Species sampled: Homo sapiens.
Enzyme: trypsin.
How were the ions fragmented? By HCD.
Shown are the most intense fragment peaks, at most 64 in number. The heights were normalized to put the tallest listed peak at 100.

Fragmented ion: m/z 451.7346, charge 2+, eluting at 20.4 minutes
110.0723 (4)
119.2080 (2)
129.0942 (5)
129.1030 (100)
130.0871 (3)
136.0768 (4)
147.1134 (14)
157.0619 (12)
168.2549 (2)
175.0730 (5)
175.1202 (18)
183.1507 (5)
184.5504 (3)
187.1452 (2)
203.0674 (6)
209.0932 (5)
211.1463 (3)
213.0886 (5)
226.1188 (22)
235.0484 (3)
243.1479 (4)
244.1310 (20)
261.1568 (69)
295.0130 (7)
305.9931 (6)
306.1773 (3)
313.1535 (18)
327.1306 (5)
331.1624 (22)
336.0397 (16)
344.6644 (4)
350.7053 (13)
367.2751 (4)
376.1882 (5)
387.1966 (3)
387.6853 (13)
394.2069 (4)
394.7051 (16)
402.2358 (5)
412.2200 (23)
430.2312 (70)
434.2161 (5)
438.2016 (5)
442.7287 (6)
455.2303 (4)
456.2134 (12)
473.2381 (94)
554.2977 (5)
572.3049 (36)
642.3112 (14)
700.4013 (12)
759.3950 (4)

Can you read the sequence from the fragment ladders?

The precursor is at m/z 451.7346, its charge is 2+, and its neutral mass is 901.455 Da.

Beginning at water plus a proton (19.018), read the y ions from the C-terminus:
y1 147.1134: +128.0956 = K
y2 261.1568: +114.0434 = N
y3 376.1882: +115.0314 = D
y4 473.2381: +97.0499 = P
y5 572.3049: +99.0668 = V
y6 700.4013: +128.0964 = K
From the last y ion to the whole peptide (MH+): 202.06 = a gap (could be A + M, or D + S, in either order)

In the b series, reading runs from the N-terminus and begins at a proton (1.007):
b2 203.0674: +202.0601 = a gap (could be A + M, or D + S, in either order)
b3 331.1624: +128.0950 = K
b4 430.2312: +99.0688 = V
b6 642.3112: +212.0800 = a gap (could be D + P, in either order)
The whole peptide (MH+ - H2O) lies 242.14 above the last b ion, matching a gap (could be E + L/I, or K + N, in either order)

These singly charged ions give only part of the sequence: {202.0601}KVPDNK.

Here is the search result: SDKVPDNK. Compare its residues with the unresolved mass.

Gap 202.0601 -> SD (202.059)
Whole peptide: calculated 901.451 Da, measured 901.455.

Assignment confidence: 0.99
Assignments:
129.1030	y1-H2O
130.0871	y1-NH3
147.1134	y1
175.0730	a2
203.0674	b2
213.0886	int. PD
243.1479	y2-H2O
244.1310	y2-NH3
261.1568	y2
313.1535	b3-H2O
327.1306	int. PDN
331.1624	b3
350.7053	y6^2
376.1882	y3
402.2358	a4
412.2200	b4-H2O
430.2312	b4
442.7287	p-H2O^2
455.2303	y4-H2O
456.2134	y4-NH3
473.2381	y4
554.2977	y5-H2O
572.3049	y5
642.3112	b6
700.4013	y6